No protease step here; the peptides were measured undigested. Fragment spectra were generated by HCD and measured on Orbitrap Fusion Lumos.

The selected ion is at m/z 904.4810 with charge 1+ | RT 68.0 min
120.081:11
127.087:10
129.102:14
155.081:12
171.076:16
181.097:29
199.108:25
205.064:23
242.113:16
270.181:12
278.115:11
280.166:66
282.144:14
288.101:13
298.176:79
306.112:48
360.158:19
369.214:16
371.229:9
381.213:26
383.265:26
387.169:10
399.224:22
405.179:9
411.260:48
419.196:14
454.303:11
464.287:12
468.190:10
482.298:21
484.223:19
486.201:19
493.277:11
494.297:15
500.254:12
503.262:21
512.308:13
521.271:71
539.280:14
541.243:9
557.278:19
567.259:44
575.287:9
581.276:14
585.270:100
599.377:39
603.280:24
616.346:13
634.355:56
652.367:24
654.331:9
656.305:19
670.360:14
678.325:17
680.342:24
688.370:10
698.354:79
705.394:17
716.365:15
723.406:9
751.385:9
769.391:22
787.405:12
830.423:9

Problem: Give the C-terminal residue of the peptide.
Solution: Valine, written V.

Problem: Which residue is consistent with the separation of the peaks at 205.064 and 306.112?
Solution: A difference of 101.048 is observed; it matches threonine (T), residue mass 101.048.

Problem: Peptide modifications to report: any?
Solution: Yes, it is modified: oxidation on M2.

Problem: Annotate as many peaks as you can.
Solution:
| m/z | ion |
|---|---|
| 599.377 | y6+ |
| 205.064 | b2+ +GM(+15.99) |
| 306.112 | b3+ +T |
| 603.280 | b6+ +PTV |
| 716.365 | b7+ +I |
| 787.405 | b8+ +A |
| 383.265 | y4-H2O+ |
| 242.113 | b3-CH4SO+ |
| 486.201 | b5-H2O+ |
| 539.280 | b6-CH4SO+ |
| 585.270 | b6-H2O+ |
| 652.367 | b7-CH4SO+ |
| 698.354 | b7-H2O+ |
| 723.406 | b8-CH4SO+ |
| 769.391 | b8-H2O+ |
| 278.115 | a3+ |
| 575.287 | a6+ |
| 688.370 | a7+ |
| 280.166 | int PTV-H2O |
| 298.176 | int PTV |
| 399.224 | int TPTV |
| 411.260 | int PTVI |
| 482.298 | int PTVIA |

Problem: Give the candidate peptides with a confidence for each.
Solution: GM(+15.99)TPTVIAV
Conf.: high

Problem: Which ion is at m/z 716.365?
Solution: The ion at m/z 716.365 is b7+, corresponding to the first 7 residues (GMTPTVI), charge 1+.